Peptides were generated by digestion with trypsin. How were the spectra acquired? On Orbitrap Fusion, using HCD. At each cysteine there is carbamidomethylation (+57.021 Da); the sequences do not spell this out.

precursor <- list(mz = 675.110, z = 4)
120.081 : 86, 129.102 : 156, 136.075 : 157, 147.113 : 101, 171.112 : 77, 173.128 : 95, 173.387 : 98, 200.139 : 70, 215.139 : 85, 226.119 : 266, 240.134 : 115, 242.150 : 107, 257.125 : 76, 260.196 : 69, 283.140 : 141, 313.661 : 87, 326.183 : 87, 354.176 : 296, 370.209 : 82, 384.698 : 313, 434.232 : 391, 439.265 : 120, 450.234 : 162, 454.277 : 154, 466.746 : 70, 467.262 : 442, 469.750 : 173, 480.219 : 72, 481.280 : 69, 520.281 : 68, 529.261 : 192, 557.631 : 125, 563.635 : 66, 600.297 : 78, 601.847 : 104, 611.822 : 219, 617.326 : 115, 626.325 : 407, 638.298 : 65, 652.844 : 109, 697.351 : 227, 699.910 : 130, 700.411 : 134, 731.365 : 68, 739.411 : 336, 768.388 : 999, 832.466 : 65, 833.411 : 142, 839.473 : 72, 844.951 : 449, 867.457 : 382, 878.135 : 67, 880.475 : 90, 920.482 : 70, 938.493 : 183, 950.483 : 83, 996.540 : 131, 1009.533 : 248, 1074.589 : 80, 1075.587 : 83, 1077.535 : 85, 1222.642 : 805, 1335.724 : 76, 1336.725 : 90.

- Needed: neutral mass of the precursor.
  The calculation (m/z − 1.00728) × 4 returns 2696.411 Da.

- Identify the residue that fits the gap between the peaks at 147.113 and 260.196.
  The match is leucine or isoleucine (L/I): gap 113.083, residue mass 113.084.

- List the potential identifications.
  KEEAAPAAVAAPQGAIPEGTVLGDGHIK
ID confidence: 99%
Other contenders: none

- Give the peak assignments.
  129.102 -> y1-H2O, 147.113 -> y1, 171.112 -> internal-AV, 226.119 -> internal-PQ, 240.134 -> b2-H2O, 242.150 -> internal-AAV, 257.125 -> internal-QGA, 260.196 -> y2, 283.140 -> internal-PQG, 313.661 -> b6^2, 354.176 -> internal-APQG, 370.209 -> y7^2, 384.698 -> b8^2, 434.232 -> b9^2, 454.277 -> y4, 467.262 -> internal-PQGAI, 469.750 -> b10^2, 481.280 -> internal-PAAVAA, 529.261 -> b5, 563.635 -> y17^3, 611.822 -> y12^2, 697.351 -> b7, 739.411 -> y7, 768.388 -> b8, 844.951 -> y17^2, 867.457 -> b9, 880.475 -> y18^2, 920.482 -> b10-H2O, 938.493 -> b10, 996.540 -> y10, 1009.533 -> b11, 1222.642 -> y12, 1335.724 -> y13, 1336.725 -> y13 13C

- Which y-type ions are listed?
  y1, y2, y4, y7, y10, y12, y13, y17 and y18.

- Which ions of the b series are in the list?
  b5, b6, b7, b8, b9, b10 and b11.

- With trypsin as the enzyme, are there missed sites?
  1 in total, after K1.